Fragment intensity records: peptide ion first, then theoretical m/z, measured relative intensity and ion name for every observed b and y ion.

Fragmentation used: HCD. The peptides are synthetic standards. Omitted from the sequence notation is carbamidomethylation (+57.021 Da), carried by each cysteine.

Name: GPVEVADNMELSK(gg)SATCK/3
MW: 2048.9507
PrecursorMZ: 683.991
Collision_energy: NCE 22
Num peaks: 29
147.113 11 y1
155.081 26 b2
254.150 21 b3
307.143 4 y2
383.193 16 b4
404.703 4 y6++
408.191 9 y3
448.219 7 y7++
479.228 5 y4
482.261 16 b5
504.761 8 y8++
553.298 5 b6
566.260 18 y5
569.282 5 y9++
634.802 3 y10++
668.325 4 b7
691.824 9 y11++
749.337 21 y12++
782.368 4 b8
784.856 79 y13++
808.398 6 y6
834.390 69 y14++
895.430 23 y7
898.911 100 y15++
948.445 39 y16++
1008.514 13 y8
1042.451 9 b10
1137.557 8 y9
1155.535 4 b11

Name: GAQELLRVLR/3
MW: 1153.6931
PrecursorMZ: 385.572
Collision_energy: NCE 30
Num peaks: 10
129.066 14 b2
175.119 13 y1
272.190 6 y4++
288.203 4 y2
328.732 13 y5++
385.274 26 y6++
387.271 6 y3
449.795 56 y7++
513.825 100 y8++
549.343 2 y9++

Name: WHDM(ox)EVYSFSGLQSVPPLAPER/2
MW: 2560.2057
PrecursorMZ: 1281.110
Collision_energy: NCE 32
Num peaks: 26
175.119 7 y1
324.146 21 b2
401.214 14 y3
439.172 7 b3
472.251 7 y4
586.208 3 b4
682.388 8 y6
715.250 7 b5
779.441 100 y7
814.319 9 b6
878.509 4 y8
965.541 7 y9
977.382 4 b7
1064.414 4 b8
1093.600 5 y10
1188.070 4 y21++
1206.684 4 y11
1211.483 3 b9
1263.706 8 y12
1298.515 2 b10
1350.738 8 y13
1497.806 6 y14
1584.838 13 y15
1747.901 14 y16
1782.779 4 b15
1846.970 5 y17